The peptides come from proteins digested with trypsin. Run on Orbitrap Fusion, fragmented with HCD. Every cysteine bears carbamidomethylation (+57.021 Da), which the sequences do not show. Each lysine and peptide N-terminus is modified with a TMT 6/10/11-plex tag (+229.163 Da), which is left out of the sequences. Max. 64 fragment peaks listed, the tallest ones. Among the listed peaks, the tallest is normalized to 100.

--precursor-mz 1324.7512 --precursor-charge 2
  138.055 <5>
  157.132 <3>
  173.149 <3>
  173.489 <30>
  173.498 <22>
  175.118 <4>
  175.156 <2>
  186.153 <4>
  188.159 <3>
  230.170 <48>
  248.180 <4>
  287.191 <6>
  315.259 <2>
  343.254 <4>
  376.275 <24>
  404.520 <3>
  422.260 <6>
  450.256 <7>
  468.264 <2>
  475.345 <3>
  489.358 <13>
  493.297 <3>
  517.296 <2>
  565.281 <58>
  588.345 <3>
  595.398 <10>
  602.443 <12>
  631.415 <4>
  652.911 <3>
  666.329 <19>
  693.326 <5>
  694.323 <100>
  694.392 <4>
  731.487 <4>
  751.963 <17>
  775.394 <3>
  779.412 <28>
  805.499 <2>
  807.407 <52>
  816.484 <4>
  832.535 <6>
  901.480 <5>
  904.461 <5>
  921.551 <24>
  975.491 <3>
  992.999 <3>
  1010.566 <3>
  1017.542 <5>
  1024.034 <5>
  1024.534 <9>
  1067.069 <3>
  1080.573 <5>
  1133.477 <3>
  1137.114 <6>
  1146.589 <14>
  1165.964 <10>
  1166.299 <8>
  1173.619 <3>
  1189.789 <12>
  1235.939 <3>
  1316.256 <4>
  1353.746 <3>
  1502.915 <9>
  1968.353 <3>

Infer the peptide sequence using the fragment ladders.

The precursor m/z of 1324.7512 at charge 2+ translates to a neutral mass of 2647.488 Da.

y-ion ladder, read starting at the C-terminus, from H2O plus a proton (19.018):
y1 376.275: +357.257 = K(+229.16)
y2 489.358: +113.083 = L/I
y3 602.443: +113.085 = L/I
y4 731.487: +129.044 = E
y5 832.535: +101.048 = T
y6 1189.789: +357.254 = K(+229.16)
y 1502.915: +313.126 = a gap, not read here
Step from the final y ion to the whole peptide (MH+): 1145.58 = a gap, not read here

b-ion ladder, read starting at the N-terminus, from a single proton (1.007):
b1 287.191: +286.184 = G with the terminal +229.16
b2 450.256: +163.065 = Y
b3 565.281: +115.025 = D
b4 694.323: +129.042 = E
b5 807.407: +113.084 = L/I
b6 904.461: +97.054 = P
b7 1017.542: +113.081 = L/I
b8 1146.589: +129.047 = E

Putting the steps together: GYDELPLE(313.126 Da)KTELLK. This is not a full sequence. Read L as L or I.

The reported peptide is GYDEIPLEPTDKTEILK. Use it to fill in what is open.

- PTD: calculated 313.127, observed 313.126
Its calculated mass is 2647.493 Da, and the precursor gives 2647.488.

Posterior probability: 99%
Annotation: {"376.28": "y1", "489.36": "y2", "602.44": "y3", "731.49": "y4", "832.54": "y5", "1189.79": "y6", "1502.92": "y9", "751.96": "y9^2", "816.48": "y10^2", "921.55": "y12^2", "287.19": "b1", "450.26": "b2", "565.28": "b3", "694.32": "b4", "807.41": "b5", "904.46": "b6", "1017.54": "b7", "1146.59": "b8", "1024.03": "b14^2", "1080.57": "b15^2", "1137.11": "b16^2", "422.26": "a2", "666.33": "a4", "779.41": "a5", "901.48": "int PTDKTE", "230.17": "intact tag", "1024.53": "b14^2 13C"}